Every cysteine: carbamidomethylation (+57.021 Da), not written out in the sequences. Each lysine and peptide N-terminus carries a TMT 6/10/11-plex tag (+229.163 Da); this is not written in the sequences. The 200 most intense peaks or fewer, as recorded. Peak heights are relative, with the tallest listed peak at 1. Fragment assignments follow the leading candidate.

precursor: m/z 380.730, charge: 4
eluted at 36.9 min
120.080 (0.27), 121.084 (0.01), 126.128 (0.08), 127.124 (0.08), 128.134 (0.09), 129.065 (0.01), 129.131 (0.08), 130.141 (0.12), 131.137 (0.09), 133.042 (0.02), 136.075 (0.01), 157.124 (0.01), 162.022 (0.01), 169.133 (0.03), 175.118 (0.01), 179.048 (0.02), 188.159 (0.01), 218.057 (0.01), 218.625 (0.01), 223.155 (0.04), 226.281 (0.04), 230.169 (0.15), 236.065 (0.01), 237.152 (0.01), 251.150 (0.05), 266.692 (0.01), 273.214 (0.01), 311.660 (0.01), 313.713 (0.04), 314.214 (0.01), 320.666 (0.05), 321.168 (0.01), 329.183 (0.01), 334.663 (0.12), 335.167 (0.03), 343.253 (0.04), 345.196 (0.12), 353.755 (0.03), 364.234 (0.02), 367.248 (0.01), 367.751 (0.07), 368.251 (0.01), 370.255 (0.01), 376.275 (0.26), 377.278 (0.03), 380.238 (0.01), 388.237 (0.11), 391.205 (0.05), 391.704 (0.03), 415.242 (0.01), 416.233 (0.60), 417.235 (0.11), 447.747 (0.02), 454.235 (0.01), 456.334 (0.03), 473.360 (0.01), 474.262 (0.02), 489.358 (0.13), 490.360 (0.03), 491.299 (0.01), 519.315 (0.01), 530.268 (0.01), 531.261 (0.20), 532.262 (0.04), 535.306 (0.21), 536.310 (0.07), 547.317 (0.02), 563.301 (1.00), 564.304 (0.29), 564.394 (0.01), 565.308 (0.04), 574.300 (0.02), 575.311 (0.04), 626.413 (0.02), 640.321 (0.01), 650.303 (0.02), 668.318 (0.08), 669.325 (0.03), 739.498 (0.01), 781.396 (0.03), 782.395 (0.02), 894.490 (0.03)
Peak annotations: 376.275 -> y1 +K; 489.358 -> y2 +L; 626.413 -> y3 +H; 313.713 -> y3²⁺; 739.498 -> y4 +L; 370.255 -> y4²⁺; 345.196 -> b1 +N[+0.9840]; 416.233 -> b2 +A; 531.261 -> b3 +D; 668.318 -> b4 +H; 334.663 -> b4²⁺; 781.396 -> b5 +L; 391.205 -> b5²⁺; 894.490 -> b6 +L; 447.747 -> b6²⁺; 650.303 -> b4-H2O; 388.237 -> a2; 640.321 -> a4; 223.155 -> int. HL-CO; 251.150 -> int. HL; 364.234 -> int. HLL; 230.169 -> cleaved tag; 126.128 -> reporter; 127.124 -> reporter; 128.134 -> reporter; 129.131 -> reporter; 130.141 -> reporter; 131.137 -> reporter; 314.214 -> y3²⁺+i; 335.167 -> b4²⁺+i; 377.278 -> y1+i; 391.704 -> b5²⁺+i; 417.235 -> b2+i; 490.360 -> y2+i; 532.262 -> b3+i; 669.325 -> b4+i; 782.395 -> b5+i
Match: N[+0.9840]ADHLLHLK
Posterior probability: 99%
Alternative assignments: none found
Mods: deamidation on N1
Theoretical neutral mass: 1518.8924 Da
Explained intensity: 53%
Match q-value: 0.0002
Protein: U3 small nucleolar RNA-associated protein 4 homolog (UTP4, Q969X6)
Protein positions: 378-386
Organism: Homo sapiens
Observed mass: 1518.891 Da
Stretches of unproven order: none

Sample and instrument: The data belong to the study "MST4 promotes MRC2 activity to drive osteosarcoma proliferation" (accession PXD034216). The sample was taken from Homo sapiens. Recorded for this sample: strain: SaOS-2; material: osteosarcoma cells; tmt mix: MST4 overexpression and empty vector control, three replicates each. Digestion: trypsin. The fragmentation method was HCD, and the measurements were made on Orbitrap Fusion.